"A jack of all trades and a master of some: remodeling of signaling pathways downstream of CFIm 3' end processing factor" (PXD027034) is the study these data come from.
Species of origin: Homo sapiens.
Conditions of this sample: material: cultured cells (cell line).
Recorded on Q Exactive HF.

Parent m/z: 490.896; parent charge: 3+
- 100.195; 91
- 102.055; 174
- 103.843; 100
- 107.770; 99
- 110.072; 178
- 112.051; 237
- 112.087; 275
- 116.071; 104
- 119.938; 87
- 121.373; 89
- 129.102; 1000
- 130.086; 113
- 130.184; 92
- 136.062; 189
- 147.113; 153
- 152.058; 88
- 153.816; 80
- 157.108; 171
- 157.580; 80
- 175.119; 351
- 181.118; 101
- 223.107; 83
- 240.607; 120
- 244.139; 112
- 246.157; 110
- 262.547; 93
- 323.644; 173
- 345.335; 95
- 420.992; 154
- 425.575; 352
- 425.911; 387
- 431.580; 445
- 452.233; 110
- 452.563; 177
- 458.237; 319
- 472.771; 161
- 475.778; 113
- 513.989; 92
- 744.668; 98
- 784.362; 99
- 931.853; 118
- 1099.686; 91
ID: no peptide assigned
Precursor neutral mass: 1469.666 Da